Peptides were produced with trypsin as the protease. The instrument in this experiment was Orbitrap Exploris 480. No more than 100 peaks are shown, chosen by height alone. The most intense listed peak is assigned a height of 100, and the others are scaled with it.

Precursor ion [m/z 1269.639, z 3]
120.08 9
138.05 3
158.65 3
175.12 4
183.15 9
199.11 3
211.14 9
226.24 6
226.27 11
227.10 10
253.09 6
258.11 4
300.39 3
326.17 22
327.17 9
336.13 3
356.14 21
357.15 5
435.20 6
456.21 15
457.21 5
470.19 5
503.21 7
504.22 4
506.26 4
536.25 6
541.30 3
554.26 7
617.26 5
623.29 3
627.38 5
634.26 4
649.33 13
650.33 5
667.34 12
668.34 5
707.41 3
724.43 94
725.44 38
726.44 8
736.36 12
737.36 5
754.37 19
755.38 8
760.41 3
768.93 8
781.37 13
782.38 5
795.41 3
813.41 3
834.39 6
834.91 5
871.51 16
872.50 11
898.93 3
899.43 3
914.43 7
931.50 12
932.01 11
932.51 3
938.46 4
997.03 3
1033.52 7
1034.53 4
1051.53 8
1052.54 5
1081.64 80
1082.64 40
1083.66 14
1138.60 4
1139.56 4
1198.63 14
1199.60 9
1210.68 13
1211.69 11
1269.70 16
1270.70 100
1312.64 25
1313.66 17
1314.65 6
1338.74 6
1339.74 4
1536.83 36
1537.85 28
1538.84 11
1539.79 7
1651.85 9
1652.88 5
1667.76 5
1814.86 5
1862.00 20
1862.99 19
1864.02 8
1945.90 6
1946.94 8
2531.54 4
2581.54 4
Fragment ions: y1 +R (175.12), y5 (627.38), y6 +P (724.43), y7 +F (871.51), y9 +PI (1081.64), y10 +E (1210.68), y11 +Q (1338.74), y13 +PT (1536.83), y13++ (768.93), y14 +D (1651.85), y16 +PL (1862.00), y16++ (931.50), y17++ +M (997.03), y20++ +EEF (1199.60), b2 +DH (253.09), b5 +TVT (554.26), b6 +L (667.34), b7 +S (754.37), b9 +PS (938.46), b10 +L (1051.53), b11 +F (1198.63), b12 +N (1312.64), b15 +PEE (1667.76), b15++ (834.39), b16 +F (1814.86), b17 +M (1945.90), y6-NH3 (707.41), y13-NH3++ (760.41), b3-H2O (336.13), b4-H2O (435.20), b5-H2O (536.25), b6-H2O (649.33), b7-H2O (736.36), b10-H2O (1033.52), b16-H2O++ (898.93), internal PL-CO (183.15), internal PT (199.11), internal PL (211.14), internal PE (227.10), internal QE (258.11), internal PLD (326.17), internal PEE (356.14), internal PTQE (456.21), internal MPLD (457.21), internal NPEE (470.19), internal PEEF (503.21), internal PEEFM (634.26), imm F (120.08), internal PEE iso1 (357.15), b6-H2O iso1 (650.33), y6 iso1 (725.44), y6 iso2 (726.44), b7-H2O iso1 (737.36), y7 iso1 (872.50), b16-H2O++ iso1 (899.43), b10-H2O iso1 (1034.53), b10 iso1 (1052.54), y9 iso1 (1082.64), y10 iso1 (1211.69), y11 iso1 (1339.74)
Proposed peptide: DHTVTLSPSLFNPEEFMPLDPTQEPIFPPELLR
Posterior probability: 0.99
Other possibilities: none in contention
Formula: C175H264N40O53S; Intensity explained: 67%; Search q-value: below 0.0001; Residues the ladder does not order: D1-H2, T3-T5, P8-S9, P18-L19, P21-T22, P25-I26, P29-L32